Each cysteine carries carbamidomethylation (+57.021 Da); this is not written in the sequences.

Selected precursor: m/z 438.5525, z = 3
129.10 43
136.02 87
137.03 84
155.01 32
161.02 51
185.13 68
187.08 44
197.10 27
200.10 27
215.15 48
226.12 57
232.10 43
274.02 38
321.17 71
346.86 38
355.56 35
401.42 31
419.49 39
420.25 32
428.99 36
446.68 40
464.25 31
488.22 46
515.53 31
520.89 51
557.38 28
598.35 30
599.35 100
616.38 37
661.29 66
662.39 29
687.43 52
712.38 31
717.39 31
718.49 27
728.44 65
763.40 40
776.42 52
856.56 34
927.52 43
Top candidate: SGELAQEYDK(+8.01)R(+10.01)
Estimated probability: 99%
Could also be: none close
Mods: a heavy SILAC label on K10 and a heavy SILAC label on R11
Molecular formula: C42[13C]12H86N10[15N]6O21
Theoretical neutral mass: 1312.6378 Da
Precursor mass error: -1.6 ppm
Explained intensity: 33%
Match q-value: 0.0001
Protein's organism: Homo sapiens
Stretches of unproven order: S1-E3, Y8-D9
Labelled peaks:
| m/z | ion |
|---|---|
| 136.02 | immonium Y |
| 185.13 | y_1 |
| 321.17 | y_2 |
| 428.99 | y_6^2 |
| 464.25 | y_7^2 |
| 520.89 | y_8^2 |
| 599.35 | y_4 |
| 728.44 | y_5 |
| 856.56 | y_6 |
| 927.52 | y_7 |

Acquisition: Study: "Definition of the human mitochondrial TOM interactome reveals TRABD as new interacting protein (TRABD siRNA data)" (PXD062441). Biological source: Homo sapiens. Sample details: strain: HEK293 Flp-In T-REx; material: whole cell lysate; medium: SILAC DMEM high glucose with 10% dialyzed FBS; time: 72 h after siRNA transfection; silac mix: TRABD siRNA versus non-targeting siRNA. The sample was digested using trypsin. Mass spectrometer Orbitrap Ascend, fragmentation HCD. Fragment tolerance: 0.5 m/z.